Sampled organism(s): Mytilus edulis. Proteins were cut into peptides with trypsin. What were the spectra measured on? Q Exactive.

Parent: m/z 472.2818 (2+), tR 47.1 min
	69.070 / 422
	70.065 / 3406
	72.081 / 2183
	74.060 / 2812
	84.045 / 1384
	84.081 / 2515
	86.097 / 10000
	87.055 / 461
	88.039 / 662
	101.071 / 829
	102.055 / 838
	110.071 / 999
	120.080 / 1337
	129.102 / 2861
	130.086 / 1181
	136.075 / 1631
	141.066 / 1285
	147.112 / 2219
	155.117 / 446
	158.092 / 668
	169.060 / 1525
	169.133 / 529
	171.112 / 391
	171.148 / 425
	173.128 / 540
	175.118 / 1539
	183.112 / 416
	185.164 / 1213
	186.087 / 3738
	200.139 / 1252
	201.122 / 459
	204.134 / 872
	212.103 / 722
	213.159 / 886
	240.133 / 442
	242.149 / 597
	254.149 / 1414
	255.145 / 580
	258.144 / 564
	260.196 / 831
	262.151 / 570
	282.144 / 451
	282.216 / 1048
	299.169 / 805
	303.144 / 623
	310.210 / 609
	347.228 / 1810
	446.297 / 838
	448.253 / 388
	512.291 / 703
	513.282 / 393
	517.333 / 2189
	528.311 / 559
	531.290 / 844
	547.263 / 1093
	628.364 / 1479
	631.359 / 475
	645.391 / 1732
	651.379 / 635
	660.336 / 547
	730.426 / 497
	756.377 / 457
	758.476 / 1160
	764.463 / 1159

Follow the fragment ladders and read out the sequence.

The neutral mass of the precursor (m/z 472.2818, 2+) is 942.549 Da.

From a start of water plus a proton (19.018), the y ions read from the C-terminal end:
y1 147.112: +128.094 = K
y2 260.196: +113.084 = L/I
y3 347.228: +87.032 = S
y4 446.297: +99.069 = V
y5 517.333: +71.036 = A
y6 645.391: +128.058 = Q
y7 758.476: +113.085 = L/I
The whole peptide (MH+) lies 185.08 above the last y ion, matching a gap that could be A + N, or G + Q

Reading the b ions from the N-terminus, with a proton (1.007) as the start:
b2 186.087: +185.080 = a gap that could be A + N, or G + Q
b3 299.169: +113.082 = L/I

Result: <185.080>LQAVSLK, incomplete where a mass is shown. L = Leu or Ile.

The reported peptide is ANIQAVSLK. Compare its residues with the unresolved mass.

Gap 185.080 -> AN (185.080)
Whole peptide: calculated 942.550 Da, measured 942.549.

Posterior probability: 0.99
Peaks accounted for:
immonium V 72.081
immonium Q-NH3 84.045
immonium K-NH3 84.081
immonium L/I 86.097
immonium N 87.055
immonium Q 101.071
y1-H2O 129.102
y1-NH3 130.086
y1 147.112
a2 158.092
b2-NH3 169.060
internal AV 171.112
internal SL-CO 173.128
internal SL-H2O 183.112
b2 186.087
internal SL 201.122
internal AVS-H2O 240.133
internal IQ 242.149
internal AVS 258.144
y2 260.196
b3-NH3 282.144
b3 299.169
y3 347.228
y4 446.297
y5 517.333
y6-NH3 628.364
y6 645.391
y7 758.476